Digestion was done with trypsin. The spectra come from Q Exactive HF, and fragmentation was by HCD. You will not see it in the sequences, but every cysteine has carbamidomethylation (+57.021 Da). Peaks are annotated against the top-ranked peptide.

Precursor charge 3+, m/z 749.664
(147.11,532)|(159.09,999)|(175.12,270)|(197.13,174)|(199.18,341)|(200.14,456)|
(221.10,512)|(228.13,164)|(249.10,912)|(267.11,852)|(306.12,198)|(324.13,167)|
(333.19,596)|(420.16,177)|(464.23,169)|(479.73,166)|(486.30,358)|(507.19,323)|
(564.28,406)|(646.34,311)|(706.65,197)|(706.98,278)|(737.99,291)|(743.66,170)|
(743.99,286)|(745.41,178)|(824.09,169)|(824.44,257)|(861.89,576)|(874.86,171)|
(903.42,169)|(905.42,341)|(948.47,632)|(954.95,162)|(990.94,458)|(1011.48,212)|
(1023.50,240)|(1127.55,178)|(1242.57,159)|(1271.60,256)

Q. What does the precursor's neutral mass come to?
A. First m/z − 1.00728, then × 3: 2245.970 Da.

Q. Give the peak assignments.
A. immonium W (159.09) | b2-H2O (249.10) | b2 (267.11) | y2 (333.19) | y13²⁺ (861.89) | y1 (147.11) | y16²⁺ (990.94) | y8²⁺ (564.28) | y14²⁺ (905.42) | b5-H2O (507.19) | parent-NH3³⁺ (743.99) | y17³⁺+i (706.98) | b3-H2O (306.12) | y17³⁺ (706.65) | y8 (1127.55) | b4-H2O (420.16) | parent-H2O³⁺ (743.66) | y3 (464.23) | b3 (324.13) | y9 (1242.57)

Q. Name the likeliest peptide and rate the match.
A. EHGNSPGYYDGRYWTMWK (high)